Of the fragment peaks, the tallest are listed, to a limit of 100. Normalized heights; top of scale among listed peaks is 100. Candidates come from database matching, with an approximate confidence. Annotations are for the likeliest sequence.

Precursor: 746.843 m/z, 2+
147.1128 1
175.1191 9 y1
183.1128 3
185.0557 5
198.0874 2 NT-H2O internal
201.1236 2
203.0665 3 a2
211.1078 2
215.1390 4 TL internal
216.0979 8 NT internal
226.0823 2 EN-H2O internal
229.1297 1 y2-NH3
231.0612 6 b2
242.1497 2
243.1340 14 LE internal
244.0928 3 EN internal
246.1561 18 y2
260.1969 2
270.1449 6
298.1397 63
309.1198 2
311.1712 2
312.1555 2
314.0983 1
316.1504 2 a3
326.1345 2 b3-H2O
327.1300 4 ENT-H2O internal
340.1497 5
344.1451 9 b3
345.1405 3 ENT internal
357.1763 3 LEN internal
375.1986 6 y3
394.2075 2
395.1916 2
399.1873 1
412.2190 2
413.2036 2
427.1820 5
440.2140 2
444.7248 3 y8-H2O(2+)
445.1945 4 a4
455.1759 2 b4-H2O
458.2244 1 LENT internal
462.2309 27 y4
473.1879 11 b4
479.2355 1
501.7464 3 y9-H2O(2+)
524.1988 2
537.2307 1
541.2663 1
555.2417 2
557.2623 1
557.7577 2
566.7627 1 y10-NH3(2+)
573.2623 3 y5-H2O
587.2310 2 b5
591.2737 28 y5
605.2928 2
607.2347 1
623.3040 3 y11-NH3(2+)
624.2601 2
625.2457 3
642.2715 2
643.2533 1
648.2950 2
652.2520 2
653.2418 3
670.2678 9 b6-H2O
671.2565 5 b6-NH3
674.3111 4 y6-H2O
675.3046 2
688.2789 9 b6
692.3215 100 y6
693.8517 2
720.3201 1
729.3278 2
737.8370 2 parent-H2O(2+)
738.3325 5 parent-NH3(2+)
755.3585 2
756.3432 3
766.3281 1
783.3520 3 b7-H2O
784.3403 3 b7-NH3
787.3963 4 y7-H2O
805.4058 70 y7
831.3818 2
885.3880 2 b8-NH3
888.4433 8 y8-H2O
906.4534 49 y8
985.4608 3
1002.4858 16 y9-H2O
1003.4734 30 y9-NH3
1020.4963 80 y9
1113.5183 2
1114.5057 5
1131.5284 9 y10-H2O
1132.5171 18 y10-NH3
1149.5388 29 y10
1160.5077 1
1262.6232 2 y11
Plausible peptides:
- DS(fo)LENTLTESEAR - 55%
- (fo)-DSLENTLTESEAR - 35%

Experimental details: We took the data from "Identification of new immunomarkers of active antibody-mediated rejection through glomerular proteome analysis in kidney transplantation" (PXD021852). Source organism: Homo sapiens. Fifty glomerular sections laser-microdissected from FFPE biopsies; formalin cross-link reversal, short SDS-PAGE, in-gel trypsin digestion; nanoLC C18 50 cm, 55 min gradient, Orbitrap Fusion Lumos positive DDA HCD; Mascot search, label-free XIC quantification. Experimental condition: material: laser-microdissected glomeruli from FFPE kidney allograft biopsy. Enzyme: trypsin. What were the spectra measured on? Orbitrap Fusion Lumos.